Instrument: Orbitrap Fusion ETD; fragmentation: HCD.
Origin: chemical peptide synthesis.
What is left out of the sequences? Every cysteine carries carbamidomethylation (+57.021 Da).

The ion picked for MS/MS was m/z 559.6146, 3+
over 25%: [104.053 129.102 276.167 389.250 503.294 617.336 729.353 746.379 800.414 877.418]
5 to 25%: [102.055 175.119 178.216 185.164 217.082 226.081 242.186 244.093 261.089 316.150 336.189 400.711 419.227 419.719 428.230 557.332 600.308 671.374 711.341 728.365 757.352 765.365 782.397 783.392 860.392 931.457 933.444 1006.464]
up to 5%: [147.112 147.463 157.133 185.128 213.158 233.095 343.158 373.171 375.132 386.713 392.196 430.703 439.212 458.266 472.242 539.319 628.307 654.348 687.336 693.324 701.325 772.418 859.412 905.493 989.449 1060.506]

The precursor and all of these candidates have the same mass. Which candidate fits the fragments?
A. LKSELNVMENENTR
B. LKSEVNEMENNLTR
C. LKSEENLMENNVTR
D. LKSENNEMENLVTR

LKSEVNEMENNLTR, choice B.

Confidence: almost certain
Fragment matches:
- Imm-E, 102.055
- Imm-M, 104.053
- y1, 175.119
- int(SE), 217.082
- int(NE-H2O), 226.081
- int(EM-CO), 233.095
- b2, 242.186
- int(NE), 244.093
- int(EM), 261.089
- y2, 276.167
- int(SEV), 316.150
- b6²⁺, 336.189
- int(EVN), 343.158
- int(NEM), 375.132
- y3, 389.250
- b7-NH3²⁺, 392.196
- b7²⁺, 400.711
- y7-NH3²⁺, 430.703
- y7²⁺, 439.212
- b4, 458.266
- y4, 503.294
- b5-H2O, 539.319
- b5, 557.332
- y5-NH3, 600.308
- y5, 617.336
- b6-NH3, 654.348
- b6, 671.374
- y6-H2O, 728.365
- y6-NH3, 729.353
- y6, 746.379
- a7, 772.418
- b7-NH3, 783.392
- b7, 800.414
- y7-H2O, 859.412
- y7-NH3, 860.392
- y7, 877.418
- b8, 931.457
- y8, 1006.464
- b9, 1060.506